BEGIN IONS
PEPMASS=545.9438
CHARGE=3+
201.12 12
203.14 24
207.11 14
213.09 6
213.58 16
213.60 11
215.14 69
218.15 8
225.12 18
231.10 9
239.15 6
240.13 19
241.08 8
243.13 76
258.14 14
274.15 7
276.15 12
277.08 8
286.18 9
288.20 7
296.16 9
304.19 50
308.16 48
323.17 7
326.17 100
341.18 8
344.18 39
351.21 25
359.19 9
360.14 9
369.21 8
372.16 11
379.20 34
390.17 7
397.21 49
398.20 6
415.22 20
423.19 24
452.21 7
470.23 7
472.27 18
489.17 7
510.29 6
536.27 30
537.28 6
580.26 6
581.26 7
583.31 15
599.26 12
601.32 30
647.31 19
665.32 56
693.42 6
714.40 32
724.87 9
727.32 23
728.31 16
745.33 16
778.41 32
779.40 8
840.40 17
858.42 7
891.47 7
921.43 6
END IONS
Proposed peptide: QKTEEELLEIM(ox)EK (prob. 0.60) / QKTEEEILEIM(ox)EK (prob. 0.40)
Mass alone cannot separate the I and L versions.
Peak identities (first sequence): 239.15 is b2-H2O, 240.13 is b2-NH3, 258.14 is y2-H2O, 276.15 is y2, 341.18 is b3-NH3, 359.19 is y3-CH4SO, 360.14 is TEE internal, 372.16 is EIM(ox)-H2O internal, 390.17 is EIM(ox) internal, 423.19 is y3, 470.23 is b4-NH3, 536.27 is y4, 599.26 is b5-NH3, 601.32 is y5-CH4SO, 647.31 is y5-H2O, 665.32 is y5, 714.40 is y6-CH4SO, 727.32 is b6-H2O, 728.31 is b6-NH3, 745.33 is b6, 778.41 is y6, 840.40 is b7-H2O, 858.42 is b7, 891.47 is y7

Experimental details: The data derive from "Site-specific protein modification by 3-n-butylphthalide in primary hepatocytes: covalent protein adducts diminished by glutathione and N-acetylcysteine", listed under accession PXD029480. The sample was sourced from Rattus norvegicus. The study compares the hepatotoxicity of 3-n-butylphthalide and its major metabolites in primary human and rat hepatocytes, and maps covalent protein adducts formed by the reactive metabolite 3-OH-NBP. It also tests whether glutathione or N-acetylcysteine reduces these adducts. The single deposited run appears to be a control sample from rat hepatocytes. The enzyme used for digestion was trypsin. Mass spectrometer used: Q Exactive HF-X.